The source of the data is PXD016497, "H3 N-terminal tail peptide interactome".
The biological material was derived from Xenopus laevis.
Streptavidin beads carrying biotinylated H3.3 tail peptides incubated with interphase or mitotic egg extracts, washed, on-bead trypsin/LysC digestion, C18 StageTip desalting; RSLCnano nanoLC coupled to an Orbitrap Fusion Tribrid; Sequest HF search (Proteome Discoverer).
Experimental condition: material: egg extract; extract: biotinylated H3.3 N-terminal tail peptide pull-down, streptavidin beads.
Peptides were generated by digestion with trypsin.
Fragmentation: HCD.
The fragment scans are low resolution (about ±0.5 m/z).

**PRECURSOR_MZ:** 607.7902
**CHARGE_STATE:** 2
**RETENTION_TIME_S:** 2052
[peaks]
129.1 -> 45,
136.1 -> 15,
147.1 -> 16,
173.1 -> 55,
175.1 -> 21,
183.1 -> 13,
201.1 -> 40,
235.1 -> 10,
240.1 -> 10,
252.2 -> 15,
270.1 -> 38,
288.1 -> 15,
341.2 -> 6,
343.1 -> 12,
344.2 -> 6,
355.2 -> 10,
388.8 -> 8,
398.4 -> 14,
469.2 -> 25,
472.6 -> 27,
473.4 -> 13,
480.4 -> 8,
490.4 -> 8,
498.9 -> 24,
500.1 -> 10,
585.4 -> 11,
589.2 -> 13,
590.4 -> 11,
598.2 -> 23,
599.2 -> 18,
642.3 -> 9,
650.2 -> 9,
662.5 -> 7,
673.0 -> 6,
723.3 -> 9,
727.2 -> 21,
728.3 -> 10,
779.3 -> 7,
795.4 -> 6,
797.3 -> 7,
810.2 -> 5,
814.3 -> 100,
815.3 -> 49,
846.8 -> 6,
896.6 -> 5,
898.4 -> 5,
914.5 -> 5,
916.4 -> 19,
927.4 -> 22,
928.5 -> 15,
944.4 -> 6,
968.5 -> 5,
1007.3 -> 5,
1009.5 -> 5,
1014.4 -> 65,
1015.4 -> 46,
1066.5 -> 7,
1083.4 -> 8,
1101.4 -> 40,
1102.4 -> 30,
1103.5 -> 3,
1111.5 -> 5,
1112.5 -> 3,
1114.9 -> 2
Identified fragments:
175.1 y1 +R
469.2 y3 +YM
598.2 y4 +E
727.2 y5 +E
814.3 y6 +S
927.4 y7 +L
1014.4 y8 +S
1101.4 y9 +S
201.1 b2 +LS
288.1 b3 +S
355.2 y5-H2O++
797.3 y6-NH3
1083.4 y9-H2O
183.1 b2-H2O
270.1 b3-H2O
173.1 a2
136.1 immonium Y
815.3 y6 13C
928.5 y7 13C
1015.4 y8 13C
1102.4 y9 13C
Ranked matches:
1. LSSLSEEYMR - near certain, 99%
PTMs: none | Formula: C51H83N13O19S | Explained intensity: 60% | Bond coverage: 8 of 9 | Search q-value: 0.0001 | Observed mass: 1213.566 Da